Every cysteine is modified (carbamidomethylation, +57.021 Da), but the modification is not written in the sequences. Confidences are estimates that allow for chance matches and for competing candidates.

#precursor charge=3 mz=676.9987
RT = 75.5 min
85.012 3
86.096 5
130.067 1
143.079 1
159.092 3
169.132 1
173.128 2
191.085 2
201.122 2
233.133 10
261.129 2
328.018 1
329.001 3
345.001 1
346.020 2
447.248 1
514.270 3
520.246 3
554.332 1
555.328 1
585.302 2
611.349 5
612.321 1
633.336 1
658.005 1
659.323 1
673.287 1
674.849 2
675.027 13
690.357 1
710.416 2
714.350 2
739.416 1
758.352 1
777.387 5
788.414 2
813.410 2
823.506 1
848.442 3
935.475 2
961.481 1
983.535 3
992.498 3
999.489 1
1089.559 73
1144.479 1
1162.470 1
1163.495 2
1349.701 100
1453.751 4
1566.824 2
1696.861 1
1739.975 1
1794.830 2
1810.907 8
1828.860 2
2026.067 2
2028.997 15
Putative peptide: SMDEINALRADVEAGANPR
Reliability: good
Precursor mass error: +2.4 ppm
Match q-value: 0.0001
From protein: Tyrosine--tRNA ligase (tyrS, A0A109LK58)
Residues: 267-285
Measured neutral mass: 2027.974 Da
Interpreted peaks: [(86.096, "imm. L/I"), (191.085, "a2"), (514.270, "y5"), (585.302, "y6"), (714.350, "y7"), (758.352, "b14(2+)"), (813.410, "y8"), (848.442, "y16(2+)"), (999.489, "y10"), (1453.751, "y14"), (1566.824, "y15"), (1810.907, "y17")]

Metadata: Taxon: Pseudomonas fluorescens. Sample conditions: material: cells; medium: BHI broth; time: 24 h growth; extract: whole-cell lysate, tryptic digest. Cleavage enzyme: trypsin. Run on TripleTOF 6600.